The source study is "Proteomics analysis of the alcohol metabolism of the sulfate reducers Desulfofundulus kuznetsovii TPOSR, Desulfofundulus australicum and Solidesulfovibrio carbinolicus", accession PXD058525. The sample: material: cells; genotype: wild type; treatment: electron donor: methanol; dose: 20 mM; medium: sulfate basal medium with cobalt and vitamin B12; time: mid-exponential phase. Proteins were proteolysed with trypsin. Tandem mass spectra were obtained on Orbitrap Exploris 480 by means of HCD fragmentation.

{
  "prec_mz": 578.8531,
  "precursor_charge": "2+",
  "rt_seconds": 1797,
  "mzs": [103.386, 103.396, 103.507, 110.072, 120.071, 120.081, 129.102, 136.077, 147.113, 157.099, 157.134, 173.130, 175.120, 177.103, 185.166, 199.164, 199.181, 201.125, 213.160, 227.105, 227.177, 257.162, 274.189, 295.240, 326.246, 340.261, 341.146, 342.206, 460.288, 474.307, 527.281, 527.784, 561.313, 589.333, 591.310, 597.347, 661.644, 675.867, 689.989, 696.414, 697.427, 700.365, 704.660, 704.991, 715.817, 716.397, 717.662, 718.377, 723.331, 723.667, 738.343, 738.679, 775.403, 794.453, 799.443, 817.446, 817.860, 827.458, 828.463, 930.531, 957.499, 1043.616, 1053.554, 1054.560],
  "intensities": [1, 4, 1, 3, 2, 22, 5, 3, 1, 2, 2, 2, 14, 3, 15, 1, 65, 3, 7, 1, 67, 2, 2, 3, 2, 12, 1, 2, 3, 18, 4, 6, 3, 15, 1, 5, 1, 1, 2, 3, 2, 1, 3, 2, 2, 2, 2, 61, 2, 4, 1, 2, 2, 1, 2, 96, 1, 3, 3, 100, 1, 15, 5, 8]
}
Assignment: ILIVEDSIVR (99%)
Modified residues: none
Chemical formula: C52H93N13O16
Theoretical neutral mass: 1155.6863 Da
Error: +4.6 ppm
Precursor neutral mass: 1155.692 Da
Ions assigned:
173.13 int SI-28
175.12 y1
185.17 int IV-28
199.18 a2
201.13 int SI
213.16 int IV
227.18 b2
257.16 y2-17
274.19 y2
326.25 int LIV
340.26 b3
342.21 int IVE
474.31 y4
589.33 y5
700.37 y6-18
718.38 y6
817.45 y7
930.53 y8
1043.62 y9